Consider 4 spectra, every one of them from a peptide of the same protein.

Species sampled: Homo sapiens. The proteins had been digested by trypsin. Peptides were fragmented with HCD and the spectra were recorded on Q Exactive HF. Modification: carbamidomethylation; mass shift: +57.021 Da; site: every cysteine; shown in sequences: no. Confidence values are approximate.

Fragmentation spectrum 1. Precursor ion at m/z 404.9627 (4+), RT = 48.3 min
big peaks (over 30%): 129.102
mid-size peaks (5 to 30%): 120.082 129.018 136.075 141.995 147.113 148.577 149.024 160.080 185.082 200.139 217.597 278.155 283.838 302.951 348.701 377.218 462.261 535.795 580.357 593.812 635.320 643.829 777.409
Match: AKMTDFDRFKVMK (0.99)
Peak identities:
Imm-F 120.082
y1-H2O 129.102
y1 147.113
b2 200.139
y2 278.155
y3 377.218
y7 2+ 462.261
y8 2+ 535.795
y10-NH3 2+ 635.320
y10 2+ 643.829

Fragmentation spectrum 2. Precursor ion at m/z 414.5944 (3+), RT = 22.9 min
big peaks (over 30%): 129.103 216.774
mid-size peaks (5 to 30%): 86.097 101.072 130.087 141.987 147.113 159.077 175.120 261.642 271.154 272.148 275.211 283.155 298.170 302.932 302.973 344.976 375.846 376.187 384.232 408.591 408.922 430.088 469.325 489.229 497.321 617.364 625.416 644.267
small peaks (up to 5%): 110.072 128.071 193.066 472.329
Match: NRIIKNEVKK (0.99)
Peak identities:
Imm-L/I 86.097
y1-H2O 129.103
y1-NH3 130.087
y1 147.113
b2 271.154
y2 275.211
b3 384.232
precursor-H2O 3+ 408.591
precursor-NH3 3+ 408.922
a4 469.325
b4 497.321
y5 617.364
b5 625.416

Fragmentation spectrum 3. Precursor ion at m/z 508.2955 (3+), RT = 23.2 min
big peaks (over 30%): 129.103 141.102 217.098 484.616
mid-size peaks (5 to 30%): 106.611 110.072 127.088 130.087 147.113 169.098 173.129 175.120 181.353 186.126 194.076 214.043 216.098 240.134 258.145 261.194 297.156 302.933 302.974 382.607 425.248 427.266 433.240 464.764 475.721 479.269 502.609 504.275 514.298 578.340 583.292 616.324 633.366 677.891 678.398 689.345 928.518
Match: APAQKVPAQKATGQK (0.99)
Peak identities:
y1-H2O 129.103
y1-NH3 130.087
a2 141.102
y1 147.113
b2 169.098
b3 240.134
y2-NH3 258.145
int(PAQ) 297.156
int(PAQK) 425.248
int(AQKV) 427.266
y4 433.240
y9 2+ 464.764
b5-NH3 479.269
y14 3+ 484.616
y5 504.275
y10 2+ 514.298
y11 2+ 578.340
y12-H2O 2+ 633.366
y13 2+ 677.891
y13 2+ isotope 678.398
y9 928.518

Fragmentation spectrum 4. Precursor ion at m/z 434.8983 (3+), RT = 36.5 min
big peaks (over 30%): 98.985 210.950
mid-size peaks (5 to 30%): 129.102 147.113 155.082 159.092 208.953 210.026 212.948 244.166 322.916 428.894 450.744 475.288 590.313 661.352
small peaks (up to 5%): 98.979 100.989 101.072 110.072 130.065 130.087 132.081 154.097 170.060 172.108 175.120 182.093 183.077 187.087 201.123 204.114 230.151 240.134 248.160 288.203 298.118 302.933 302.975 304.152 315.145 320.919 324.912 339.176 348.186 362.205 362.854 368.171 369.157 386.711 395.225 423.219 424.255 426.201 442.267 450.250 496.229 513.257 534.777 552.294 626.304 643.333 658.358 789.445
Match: QAWQKADINTK (0.99)
Peak identities:
a1 101.072
y1-H2O 129.102
y1-NH3 130.087
y1 147.113
Imm-W 159.092
a2 172.108
b2-H2O 182.093
b2-NH3 183.077
y2-H2O 230.151
y2 248.160
b6-H2O 2+ 348.186
y3 362.205
b3-H2O 368.171
b3-NH3 369.157
y7-NH3 2+ 386.711
y7 2+ 395.225
precursor-H2O 3+ 428.894
y8-H2O 2+ 450.250
y8-NH3 2+ 450.744
y4 475.288
b4-H2O 496.229
y9 2+ 552.294
y5 590.313
y6-H2O 643.333
y6 661.352
y7 789.445

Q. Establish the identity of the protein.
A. Large ribosomal subunit protein eL14 (RPL14, P50914).

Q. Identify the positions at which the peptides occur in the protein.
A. QAWQKADINTK (75-85), AKMTDFDRFKVMK (102-114), NRIIKNEVKK (120-129), APAQKVPAQKATGQK (173-187).

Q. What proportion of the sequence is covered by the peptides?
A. They account for 49 of the protein's 215 residues (23%).